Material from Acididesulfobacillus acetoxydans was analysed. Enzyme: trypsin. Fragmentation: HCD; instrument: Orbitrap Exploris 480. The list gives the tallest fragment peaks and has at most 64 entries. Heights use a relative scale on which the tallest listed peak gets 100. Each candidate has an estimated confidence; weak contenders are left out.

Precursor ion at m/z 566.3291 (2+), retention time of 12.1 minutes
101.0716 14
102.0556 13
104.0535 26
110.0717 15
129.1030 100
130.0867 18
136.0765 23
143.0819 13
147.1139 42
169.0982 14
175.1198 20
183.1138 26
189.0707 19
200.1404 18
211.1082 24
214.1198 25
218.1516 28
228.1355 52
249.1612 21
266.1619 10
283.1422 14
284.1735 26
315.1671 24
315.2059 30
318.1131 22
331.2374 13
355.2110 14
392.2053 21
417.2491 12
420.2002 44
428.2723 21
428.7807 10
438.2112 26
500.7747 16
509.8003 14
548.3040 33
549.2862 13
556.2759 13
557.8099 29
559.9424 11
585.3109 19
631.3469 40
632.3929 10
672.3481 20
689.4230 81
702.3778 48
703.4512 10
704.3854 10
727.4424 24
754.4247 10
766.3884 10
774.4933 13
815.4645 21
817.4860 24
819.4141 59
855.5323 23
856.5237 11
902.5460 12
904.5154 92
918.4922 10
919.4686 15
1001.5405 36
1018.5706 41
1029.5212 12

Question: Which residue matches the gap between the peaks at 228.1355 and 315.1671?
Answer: Peak-to-peak difference 87.0316; matches serine (S), residue mass 87.0320.

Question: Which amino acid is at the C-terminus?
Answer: Residue: lysine (K).

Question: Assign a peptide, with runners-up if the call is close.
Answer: INSQGSTLLAK (confidence 99%)

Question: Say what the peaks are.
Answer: 147.1139 = y1 +K; 218.1516 = y2 +A; 331.2374 = y3 +L; 632.3929 = y6 +STL; 689.4230 = y7 +G; 817.4860 = y8 +Q; 904.5154 = y9 +S; 1018.5706 = y10 +N; 228.1355 = b2 +IN; 315.1671 = b3 +S; 129.1030 = y1-H2O; 130.0867 = y1-NH3; 1001.5405 = y10-NH3; 500.7747 = y10-H2O^2; 211.1082 = b2-NH3; 200.1404 = a2; 557.8099 = parent-NH3^2; 101.0716 = imm Q
Apparently also in the isolation window: MGELAGQEAVK [z=2] - 189.0707 = b2; 318.1131 = b3; 631.3469 = y6; 702.3778 = y7; 815.4645 = y8